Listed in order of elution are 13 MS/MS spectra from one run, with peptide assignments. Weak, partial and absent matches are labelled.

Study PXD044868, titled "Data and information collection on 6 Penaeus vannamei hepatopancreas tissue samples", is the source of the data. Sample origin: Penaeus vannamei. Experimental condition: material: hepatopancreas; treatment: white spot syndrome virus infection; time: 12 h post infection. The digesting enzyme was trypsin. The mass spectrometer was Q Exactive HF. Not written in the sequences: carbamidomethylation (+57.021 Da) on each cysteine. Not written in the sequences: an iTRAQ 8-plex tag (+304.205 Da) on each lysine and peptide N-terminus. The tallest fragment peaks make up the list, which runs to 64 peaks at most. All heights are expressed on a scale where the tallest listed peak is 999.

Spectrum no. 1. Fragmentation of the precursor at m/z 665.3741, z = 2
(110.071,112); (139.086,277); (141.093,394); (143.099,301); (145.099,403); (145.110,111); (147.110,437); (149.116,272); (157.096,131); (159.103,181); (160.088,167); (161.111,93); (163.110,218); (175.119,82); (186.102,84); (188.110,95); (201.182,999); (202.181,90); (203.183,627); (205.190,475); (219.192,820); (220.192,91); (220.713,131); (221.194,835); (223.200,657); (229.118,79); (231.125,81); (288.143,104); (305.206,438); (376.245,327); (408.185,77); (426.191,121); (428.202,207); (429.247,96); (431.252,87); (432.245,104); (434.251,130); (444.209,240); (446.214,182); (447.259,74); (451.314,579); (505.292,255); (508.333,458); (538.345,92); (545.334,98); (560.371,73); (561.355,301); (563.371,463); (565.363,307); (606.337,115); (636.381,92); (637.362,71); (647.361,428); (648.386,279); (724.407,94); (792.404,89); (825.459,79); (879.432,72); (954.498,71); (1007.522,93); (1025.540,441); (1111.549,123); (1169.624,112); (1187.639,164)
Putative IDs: {"AETGESK": 0.65}
Identified fragments: 376.245 = b1, 451.314 = y1, 505.292 = b2, 538.345 = y2, 606.337 = b3, 724.407 = y4, 792.404 = b5, 825.459 = y5, 879.432 = b6, 954.498 = y6

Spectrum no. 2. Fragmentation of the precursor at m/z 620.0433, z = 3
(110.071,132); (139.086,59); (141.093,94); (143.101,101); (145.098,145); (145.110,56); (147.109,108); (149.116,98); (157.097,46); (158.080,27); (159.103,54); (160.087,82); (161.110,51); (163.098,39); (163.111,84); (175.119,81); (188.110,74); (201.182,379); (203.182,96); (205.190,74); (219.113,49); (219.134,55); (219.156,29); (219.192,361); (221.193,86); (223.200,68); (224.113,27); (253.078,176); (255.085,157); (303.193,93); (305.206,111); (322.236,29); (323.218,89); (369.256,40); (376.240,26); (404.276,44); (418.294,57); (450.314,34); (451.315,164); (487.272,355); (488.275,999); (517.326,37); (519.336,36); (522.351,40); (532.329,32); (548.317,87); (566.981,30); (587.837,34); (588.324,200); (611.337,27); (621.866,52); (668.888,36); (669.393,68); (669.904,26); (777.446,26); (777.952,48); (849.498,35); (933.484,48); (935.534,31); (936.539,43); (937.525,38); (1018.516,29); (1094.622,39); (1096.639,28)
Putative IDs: {"KNEDLQAK": 0.45}
Identified fragments: 369.256 = b1++, 451.315 = y1, 522.351 = y2, 548.317 = b4++, 668.888 = b6++

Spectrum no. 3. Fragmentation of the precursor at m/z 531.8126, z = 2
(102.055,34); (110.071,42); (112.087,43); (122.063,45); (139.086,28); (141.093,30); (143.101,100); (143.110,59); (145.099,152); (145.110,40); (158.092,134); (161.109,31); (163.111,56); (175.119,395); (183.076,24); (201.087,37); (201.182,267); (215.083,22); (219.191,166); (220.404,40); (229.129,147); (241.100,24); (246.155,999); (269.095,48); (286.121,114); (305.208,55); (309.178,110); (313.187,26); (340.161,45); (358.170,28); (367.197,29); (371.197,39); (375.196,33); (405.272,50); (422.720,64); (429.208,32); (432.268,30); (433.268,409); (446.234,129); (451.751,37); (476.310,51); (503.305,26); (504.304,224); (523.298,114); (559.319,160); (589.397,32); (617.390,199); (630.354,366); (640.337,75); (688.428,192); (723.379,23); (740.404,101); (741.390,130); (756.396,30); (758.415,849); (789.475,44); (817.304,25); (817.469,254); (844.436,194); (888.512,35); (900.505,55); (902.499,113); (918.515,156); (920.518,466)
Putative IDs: {"QALAEAR": 0.90}
Identified fragments: 102.055 = immonium E, 112.087 = immonium R-NH3, 158.092 = y1-NH3, 175.119 = y1, 183.076 = internal AE-H2O, 201.087 = internal AE, 229.129 = y2-NH3, 246.155 = y2, 358.170 = y3-NH3, 375.196 = y3, 405.272 = a1, 429.208 = y4-NH3, 433.268 = b1, 446.234 = y4, 476.310 = a2, 504.304 = b2, 523.298 = precursor-NH3++, 559.319 = y5, 589.397 = a3, 617.390 = b3, 630.354 = y6, 688.428 = b4, 789.475 = a5, 817.469 = b5, 888.512 = b6

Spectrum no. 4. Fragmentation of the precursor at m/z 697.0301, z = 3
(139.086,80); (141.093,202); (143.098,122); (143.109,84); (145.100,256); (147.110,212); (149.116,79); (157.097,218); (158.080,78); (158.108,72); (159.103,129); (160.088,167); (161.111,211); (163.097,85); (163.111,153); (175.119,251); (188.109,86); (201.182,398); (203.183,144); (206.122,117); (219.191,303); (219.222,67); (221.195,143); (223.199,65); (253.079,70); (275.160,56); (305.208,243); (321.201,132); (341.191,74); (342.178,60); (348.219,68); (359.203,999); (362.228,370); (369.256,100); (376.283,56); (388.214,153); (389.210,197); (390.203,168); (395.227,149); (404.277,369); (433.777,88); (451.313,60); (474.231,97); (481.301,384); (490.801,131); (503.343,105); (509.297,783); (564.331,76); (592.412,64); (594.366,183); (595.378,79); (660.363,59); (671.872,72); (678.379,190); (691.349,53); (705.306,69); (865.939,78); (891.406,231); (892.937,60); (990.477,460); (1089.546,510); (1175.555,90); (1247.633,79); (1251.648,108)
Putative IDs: {"KENFTNASDDPSR": 0.95}
Identified fragments: 175.119 = y1, 305.208 = cleaved tag, 341.191 = y3-H2O, 342.178 = y3-NH3, 359.203 = y3, 369.256 = b1++, 433.777 = b2++, 474.231 = y4, 490.801 = b3++, 564.331 = b4++, 671.872 = b6++, 691.349 = precursor-NH3+++, 865.939 = b10++

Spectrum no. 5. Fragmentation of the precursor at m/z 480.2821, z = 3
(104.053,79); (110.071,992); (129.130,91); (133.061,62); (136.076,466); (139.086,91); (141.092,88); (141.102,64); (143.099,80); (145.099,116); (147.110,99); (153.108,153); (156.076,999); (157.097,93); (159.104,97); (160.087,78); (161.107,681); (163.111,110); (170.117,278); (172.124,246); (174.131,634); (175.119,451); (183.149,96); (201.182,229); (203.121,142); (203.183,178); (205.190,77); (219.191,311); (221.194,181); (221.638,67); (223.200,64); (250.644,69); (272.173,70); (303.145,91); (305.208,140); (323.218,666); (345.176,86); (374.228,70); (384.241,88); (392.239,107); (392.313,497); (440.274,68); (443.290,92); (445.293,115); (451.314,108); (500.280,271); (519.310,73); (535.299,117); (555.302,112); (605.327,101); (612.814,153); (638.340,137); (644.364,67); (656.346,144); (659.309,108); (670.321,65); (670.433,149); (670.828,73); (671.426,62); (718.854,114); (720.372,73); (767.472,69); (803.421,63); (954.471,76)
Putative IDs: {"TEHPPIATIR": 0.30}
Identified fragments: 110.071 = immonium H, 175.119 = y1, 384.241 = y7++, 535.299 = b2, 644.364 = a3, 670.433 = y6, 767.472 = y7

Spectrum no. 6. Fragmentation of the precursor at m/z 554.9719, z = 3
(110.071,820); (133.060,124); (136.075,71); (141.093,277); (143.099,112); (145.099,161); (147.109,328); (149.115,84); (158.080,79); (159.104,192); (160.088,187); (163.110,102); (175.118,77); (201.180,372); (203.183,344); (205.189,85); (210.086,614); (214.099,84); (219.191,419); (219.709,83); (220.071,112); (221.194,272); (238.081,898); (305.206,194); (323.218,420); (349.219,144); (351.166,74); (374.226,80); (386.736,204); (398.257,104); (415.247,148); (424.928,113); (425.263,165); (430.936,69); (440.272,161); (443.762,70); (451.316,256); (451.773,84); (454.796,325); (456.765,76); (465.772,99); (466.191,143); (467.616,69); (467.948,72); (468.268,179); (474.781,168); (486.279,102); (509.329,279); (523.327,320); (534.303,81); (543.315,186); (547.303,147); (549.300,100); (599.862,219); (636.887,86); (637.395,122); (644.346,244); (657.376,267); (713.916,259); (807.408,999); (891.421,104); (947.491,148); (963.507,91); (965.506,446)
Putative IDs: not identified

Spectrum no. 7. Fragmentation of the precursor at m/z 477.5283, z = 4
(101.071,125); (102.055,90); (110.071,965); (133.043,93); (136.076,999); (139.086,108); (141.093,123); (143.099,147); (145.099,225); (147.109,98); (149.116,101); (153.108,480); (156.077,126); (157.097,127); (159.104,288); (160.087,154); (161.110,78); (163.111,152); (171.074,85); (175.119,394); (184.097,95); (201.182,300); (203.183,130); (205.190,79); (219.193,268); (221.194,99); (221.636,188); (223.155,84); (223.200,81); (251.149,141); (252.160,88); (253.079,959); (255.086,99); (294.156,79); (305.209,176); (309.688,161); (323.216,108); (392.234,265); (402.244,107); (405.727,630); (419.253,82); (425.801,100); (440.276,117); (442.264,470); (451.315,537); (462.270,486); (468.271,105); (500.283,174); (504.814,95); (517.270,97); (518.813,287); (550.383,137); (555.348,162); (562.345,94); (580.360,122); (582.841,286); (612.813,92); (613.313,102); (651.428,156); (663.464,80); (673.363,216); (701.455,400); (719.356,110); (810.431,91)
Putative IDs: {"HRPDLIQYEK": 0.95}
Identified fragments: 101.071 = immonium Q, 102.055 = immonium E, 110.071 = immonium H, 136.076 = immonium Y, 221.636 = b1++, 305.209 = cleaved tag, 405.727 = b4++, 442.264 = b1, 451.315 = y1, 462.270 = b5++, 518.813 = b6++, 562.345 = y2-H2O, 580.360 = y2, 582.841 = b7++

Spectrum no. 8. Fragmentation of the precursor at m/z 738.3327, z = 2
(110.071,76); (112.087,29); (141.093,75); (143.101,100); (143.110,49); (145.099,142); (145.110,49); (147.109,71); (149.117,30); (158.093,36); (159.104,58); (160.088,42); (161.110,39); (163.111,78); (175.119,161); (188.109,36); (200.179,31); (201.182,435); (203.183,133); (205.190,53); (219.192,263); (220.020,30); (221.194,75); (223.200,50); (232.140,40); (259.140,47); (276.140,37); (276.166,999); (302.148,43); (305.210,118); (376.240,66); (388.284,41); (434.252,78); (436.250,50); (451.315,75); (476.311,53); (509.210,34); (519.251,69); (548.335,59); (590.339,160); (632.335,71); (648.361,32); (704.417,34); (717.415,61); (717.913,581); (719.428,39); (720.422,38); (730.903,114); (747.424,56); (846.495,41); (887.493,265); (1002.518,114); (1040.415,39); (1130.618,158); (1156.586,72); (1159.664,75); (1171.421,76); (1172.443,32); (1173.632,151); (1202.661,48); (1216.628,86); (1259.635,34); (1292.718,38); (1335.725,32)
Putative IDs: {"MSWEESCSR": 0.30}
Identified fragments: 112.087 = immonium R-NH3, 158.093 = y1-NH3, 175.119 = y1, 305.210 = cleaved tag, 436.250 = b1, 509.210 = y4, 1040.415 = y8

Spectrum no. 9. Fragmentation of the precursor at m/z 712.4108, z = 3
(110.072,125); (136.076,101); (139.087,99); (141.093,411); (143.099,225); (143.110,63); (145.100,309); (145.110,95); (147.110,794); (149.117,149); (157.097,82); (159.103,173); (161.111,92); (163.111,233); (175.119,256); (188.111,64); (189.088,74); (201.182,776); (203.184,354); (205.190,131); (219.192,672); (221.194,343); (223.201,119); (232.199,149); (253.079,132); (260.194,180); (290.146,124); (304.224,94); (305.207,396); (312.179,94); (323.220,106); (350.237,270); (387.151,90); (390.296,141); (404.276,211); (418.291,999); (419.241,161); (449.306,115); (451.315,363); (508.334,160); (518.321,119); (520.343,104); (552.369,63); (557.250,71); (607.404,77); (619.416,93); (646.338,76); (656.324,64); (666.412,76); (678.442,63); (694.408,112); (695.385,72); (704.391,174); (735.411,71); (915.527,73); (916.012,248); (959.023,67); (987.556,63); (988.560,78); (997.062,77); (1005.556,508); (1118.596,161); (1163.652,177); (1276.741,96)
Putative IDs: {"NVADAFKDNTK": 0.65}
Identified fragments: 451.315 = y1, 518.321 = b2, 552.369 = y2, 666.412 = y3, 704.391 = b4, 735.411 = b8++

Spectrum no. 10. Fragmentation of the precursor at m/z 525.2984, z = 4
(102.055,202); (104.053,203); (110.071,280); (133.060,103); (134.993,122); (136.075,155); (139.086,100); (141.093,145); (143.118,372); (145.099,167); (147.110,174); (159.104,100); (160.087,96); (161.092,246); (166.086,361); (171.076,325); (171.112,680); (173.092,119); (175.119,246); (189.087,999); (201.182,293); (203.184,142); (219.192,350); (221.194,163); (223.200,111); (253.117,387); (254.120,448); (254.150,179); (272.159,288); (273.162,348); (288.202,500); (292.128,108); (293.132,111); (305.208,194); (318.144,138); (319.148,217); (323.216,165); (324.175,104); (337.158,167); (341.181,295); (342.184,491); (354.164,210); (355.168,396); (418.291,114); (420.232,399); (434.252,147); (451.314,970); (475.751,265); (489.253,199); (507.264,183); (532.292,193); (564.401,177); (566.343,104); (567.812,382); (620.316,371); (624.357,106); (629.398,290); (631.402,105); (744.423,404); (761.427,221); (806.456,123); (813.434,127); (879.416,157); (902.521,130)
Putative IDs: unidentified

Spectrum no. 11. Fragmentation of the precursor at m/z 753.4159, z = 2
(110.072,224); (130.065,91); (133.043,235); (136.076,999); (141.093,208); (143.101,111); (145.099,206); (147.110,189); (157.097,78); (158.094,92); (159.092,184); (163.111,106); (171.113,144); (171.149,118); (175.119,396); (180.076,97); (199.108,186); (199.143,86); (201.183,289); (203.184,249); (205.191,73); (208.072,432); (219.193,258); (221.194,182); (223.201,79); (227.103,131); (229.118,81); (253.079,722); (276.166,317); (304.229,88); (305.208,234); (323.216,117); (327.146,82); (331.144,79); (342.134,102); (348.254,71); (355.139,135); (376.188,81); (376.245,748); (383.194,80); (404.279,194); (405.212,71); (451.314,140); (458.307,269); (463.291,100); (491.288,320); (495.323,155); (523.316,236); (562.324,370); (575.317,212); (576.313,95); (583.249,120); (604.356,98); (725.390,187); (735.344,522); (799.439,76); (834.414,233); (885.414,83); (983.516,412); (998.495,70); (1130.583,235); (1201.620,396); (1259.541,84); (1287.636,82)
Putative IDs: {"AFPSPEDLAVR": 0.75}
Identified fragments: 158.094 = y1-NH3, 175.119 = y1, 348.254 = a1, 376.245 = b1, 458.307 = y4, 495.323 = a2, 523.316 = b2, 799.439 = y7, 983.516 = y9, 1130.583 = y10

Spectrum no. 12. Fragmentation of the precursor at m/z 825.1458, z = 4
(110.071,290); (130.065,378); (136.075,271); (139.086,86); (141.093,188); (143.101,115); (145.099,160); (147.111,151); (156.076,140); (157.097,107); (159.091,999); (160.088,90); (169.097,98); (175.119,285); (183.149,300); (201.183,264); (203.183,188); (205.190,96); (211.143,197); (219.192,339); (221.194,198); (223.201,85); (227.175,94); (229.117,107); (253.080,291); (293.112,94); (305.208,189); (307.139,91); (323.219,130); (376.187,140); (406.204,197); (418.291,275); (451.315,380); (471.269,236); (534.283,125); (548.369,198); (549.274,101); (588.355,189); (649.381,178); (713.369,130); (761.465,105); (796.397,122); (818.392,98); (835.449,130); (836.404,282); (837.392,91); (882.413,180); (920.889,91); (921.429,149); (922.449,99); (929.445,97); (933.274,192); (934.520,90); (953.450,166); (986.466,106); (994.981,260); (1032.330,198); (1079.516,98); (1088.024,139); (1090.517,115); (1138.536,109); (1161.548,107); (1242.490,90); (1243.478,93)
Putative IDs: {"GGDSSQWTWFSGRPVTEWSENQPQAR": 0.90}
Identified fragments: 159.091 = immonium W, 175.119 = y1, 471.269 = y4, 534.283 = b3, 713.369 = y6, 818.392 = b6-H2O, 836.404 = b6, 929.445 = y8, 986.466 = y17-NH3++, 994.981 = y17++, 1079.516 = y18-NH3++, 1088.024 = y18++, 1138.536 = y19++

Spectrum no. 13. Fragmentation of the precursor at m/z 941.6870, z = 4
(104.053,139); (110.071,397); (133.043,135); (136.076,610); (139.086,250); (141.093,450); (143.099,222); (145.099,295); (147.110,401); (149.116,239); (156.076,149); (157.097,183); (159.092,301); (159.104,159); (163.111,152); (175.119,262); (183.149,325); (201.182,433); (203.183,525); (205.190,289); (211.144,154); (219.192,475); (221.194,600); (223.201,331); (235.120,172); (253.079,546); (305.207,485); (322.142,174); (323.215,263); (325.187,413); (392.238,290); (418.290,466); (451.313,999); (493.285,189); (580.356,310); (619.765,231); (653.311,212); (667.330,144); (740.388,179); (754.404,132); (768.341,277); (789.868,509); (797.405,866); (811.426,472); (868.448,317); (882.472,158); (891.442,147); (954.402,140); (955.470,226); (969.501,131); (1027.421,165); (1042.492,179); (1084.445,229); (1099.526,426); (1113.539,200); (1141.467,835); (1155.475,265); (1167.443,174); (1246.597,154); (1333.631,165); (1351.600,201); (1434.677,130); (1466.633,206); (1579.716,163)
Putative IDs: {"STCNGDSGGPLNLNGM[+15.9949]TYGITSFGSSAGCEK": 0.90}
Identified fragments: 104.053 = immonium M, 133.043 = immonium C(cam), 136.076 = immonium Y, 325.187 = internal PLN, 392.238 = b1, 451.313 = y1, 493.285 = b2, 580.356 = y2, 653.311 = b3, 667.330 = y10++, 740.388 = y3, 797.405 = y4, 868.448 = y5, 955.470 = y6, 1042.492 = y7, 1099.526 = y8, 1246.597 = y9, 1333.631 = y10, 1434.677 = y11